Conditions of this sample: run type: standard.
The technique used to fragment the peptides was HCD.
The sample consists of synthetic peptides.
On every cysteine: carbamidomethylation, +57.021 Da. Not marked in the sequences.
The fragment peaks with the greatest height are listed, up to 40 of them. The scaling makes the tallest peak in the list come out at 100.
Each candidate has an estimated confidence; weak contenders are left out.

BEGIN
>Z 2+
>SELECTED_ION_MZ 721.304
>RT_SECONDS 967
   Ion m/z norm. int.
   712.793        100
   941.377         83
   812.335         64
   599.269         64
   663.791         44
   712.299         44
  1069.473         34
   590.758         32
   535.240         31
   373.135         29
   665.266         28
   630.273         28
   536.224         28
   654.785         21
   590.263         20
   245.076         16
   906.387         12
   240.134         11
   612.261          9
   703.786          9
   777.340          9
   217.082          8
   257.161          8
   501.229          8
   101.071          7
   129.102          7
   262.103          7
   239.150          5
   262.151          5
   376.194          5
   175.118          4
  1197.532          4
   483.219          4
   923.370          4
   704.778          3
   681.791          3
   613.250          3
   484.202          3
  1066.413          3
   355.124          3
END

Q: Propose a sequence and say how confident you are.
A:
1. DEQKEFECNSR, confident, 99%

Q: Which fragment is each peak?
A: 101.071: imm. Q, 175.118: y1, 217.082: a2, 245.076: b2, 257.161: int. QK, 262.151: y2, 355.124: b3-18, 373.135: b3, 376.194: y3, 483.219: b4-18, 484.202: b4-17, 501.229: b4, 535.240: y8^2, 536.224: y4, 590.263: y9-18^2, 590.758: y9-17^2, 599.269: y9^2, 612.261: b5-18, 613.250: b5-17, 630.273: b5, 654.785: y10-18^2, 663.791: y10^2, 665.266: y5, 712.299: precursor-18^2, 712.793: precursor-17^2, 777.340: b6, 812.335: y6, 906.387: b7, 923.370: y7-18, 941.377: y7, 1066.413: b8, 1069.473: y8, 1197.532: y9

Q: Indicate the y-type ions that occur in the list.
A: y1, y2, y3, y4, y5, y6, y7, y8, y9 and y10.

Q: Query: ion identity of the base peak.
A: The peak at m/z 712.793 is assigned to precursor-17^2, which represents the whole peptide after loss of ammonia.